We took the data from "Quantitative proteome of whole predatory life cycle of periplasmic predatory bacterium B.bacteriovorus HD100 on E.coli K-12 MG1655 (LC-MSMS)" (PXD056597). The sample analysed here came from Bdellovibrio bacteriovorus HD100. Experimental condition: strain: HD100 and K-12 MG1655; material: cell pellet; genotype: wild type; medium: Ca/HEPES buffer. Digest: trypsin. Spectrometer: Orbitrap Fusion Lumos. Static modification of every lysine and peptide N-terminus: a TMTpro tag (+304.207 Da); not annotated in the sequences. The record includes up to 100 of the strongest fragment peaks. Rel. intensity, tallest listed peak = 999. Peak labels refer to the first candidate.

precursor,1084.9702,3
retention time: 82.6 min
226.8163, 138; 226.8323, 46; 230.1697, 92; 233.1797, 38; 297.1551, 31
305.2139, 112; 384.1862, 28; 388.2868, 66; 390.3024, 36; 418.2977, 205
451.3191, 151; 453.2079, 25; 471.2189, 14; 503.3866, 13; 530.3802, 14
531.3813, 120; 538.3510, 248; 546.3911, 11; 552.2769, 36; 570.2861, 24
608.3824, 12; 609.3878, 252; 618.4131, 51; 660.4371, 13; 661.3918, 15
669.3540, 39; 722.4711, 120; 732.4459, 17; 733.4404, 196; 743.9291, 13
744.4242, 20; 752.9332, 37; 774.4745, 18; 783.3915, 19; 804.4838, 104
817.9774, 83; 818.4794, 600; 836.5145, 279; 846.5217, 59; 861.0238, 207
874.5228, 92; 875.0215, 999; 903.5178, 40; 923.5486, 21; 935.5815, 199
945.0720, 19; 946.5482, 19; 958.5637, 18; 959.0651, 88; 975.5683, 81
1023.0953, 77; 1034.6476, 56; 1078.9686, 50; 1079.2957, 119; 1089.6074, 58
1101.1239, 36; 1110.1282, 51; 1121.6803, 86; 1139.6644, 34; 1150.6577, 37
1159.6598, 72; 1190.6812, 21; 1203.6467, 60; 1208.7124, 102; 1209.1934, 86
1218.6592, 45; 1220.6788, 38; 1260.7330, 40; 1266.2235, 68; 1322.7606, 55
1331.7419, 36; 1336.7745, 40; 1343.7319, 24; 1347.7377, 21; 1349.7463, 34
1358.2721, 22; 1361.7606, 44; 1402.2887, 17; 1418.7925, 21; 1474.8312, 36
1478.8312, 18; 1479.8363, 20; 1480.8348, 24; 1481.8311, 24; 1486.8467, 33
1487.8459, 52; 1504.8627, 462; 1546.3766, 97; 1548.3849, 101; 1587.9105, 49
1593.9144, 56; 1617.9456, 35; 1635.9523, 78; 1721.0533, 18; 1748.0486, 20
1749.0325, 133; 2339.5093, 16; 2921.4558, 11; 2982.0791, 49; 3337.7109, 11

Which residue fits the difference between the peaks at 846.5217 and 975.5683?
The step is 129.0466; glutamate (E) has residue mass 129.0426 and matches it.

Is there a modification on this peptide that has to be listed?
No modification to report.

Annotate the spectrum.
  297.1551 PAQ internal
  305.2139 cleaved tag
  384.1862 PAQS internal
  390.3024 a1
  418.2977 b1
  451.3191 y1
  471.2189 LENN internal
  503.3866 a2
  531.3813 b2
  538.3510 y2
  546.3911 KI internal
  570.2861 PAQSSV internal
  609.3878 y3
  618.4131 b3
  660.4371 NKI internal
  661.3918 NNK internal
  722.4711 y4
  733.4404 b4
  743.9291 y12-H2O 2+
  744.4242 y12-NH3 2+
  752.9332 y12 2+
  774.4745 NNKI internal
  818.4794 b9 2+
  836.5145 y5
  846.5217 b5
  875.0215 b10 2+
  923.5486 b11 2+
  935.5815 y6
  959.0651 b12 2+
  975.5683 b6
  1023.0953 b13 2+
  1034.6476 y7
  1078.9686 precursor-H2O 3+
  1079.2957 precursor-NH3 3+
  1089.6074 b7
  1101.1239 b15-H2O 2+
  1110.1282 b15 2+
  1121.6803 y8
  1139.6644 y16 2+
  1150.6577 b16-H2O 2+
  1159.6598 b16 2+
  1203.6467 b8
  1208.7124 y9
  1209.1934 b17 2+
  1260.7330 y18 2+
  1266.2235 b18 2+
  1322.7606 b19 2+
  1336.7745 y10
  1358.2721 b20 2+
  1361.7606 y20 2+
  1486.8467 y12-H2O
  1487.8459 y12-NH3
  1504.8627 y12
  1617.9456 y13
  1635.9523 b9
  1749.0325 b10

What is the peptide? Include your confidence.
LISDLENNKIPAQSSVVNLASK (confident)

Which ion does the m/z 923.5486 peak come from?
The ion observed at m/z 923.5486 is b11 2+. It represents the first 11 residues (LISDLENNKIP), charge 2+.